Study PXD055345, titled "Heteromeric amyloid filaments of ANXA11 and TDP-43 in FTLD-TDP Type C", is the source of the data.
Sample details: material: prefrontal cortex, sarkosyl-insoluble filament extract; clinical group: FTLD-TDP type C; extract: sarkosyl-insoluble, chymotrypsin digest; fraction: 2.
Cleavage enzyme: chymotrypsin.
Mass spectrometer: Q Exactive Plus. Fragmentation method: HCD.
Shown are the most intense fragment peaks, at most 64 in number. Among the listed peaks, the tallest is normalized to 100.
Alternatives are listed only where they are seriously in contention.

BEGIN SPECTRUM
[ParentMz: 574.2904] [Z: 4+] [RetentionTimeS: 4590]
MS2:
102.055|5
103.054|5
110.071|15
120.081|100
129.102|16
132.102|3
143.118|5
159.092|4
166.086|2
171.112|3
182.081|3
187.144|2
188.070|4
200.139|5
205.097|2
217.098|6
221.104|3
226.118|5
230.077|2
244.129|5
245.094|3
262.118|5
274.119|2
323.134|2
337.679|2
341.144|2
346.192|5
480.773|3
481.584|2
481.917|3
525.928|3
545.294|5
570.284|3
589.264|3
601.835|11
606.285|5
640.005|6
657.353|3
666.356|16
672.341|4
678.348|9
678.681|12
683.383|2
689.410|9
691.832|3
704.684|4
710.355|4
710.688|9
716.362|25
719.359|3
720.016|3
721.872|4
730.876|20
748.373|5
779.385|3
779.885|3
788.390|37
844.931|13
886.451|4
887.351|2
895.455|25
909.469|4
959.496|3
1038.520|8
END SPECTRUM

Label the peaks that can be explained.
mz,ion
205.10,y(1)
689.41,y(5)
480.77,y(7)++
545.29,y(8)++
601.84,y(9)++
666.36,y(10)++
730.88,y(11)++
788.39,y(12)++
525.93,y(12)+++
844.93,y(13)++
895.46,y(14)++
959.50,y(15)++
640.01,y(15)+++
678.35,y(16)+++
716.36,y(17)+++
262.12,b(2)
606.29,b(5)
657.35,y(10)-H2O++
721.87,y(11)-H2O++
779.39,y(12)-H2O++
886.45,y(14)-H2O++
245.09,b(2)-NH3
589.26,b(5)-NH3
230.08,internal ND
244.13,internal DK
102.06,E immonium
120.08,F immonium
159.09,W immonium
678.68,y(16)+++ M+1
779.89,y(12)-H2O++ M+1

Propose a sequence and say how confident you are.
FNDKTIDEELERDKRVTW (prob. 0.99)

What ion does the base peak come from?
The annotation at m/z 120.081 is F immonium, which stands for the immonium ion of phenylalanine.

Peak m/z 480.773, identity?
That's y(7)++ at m/z 480.773, in other words the last 7 residues (RDKRVTW), charge 2+.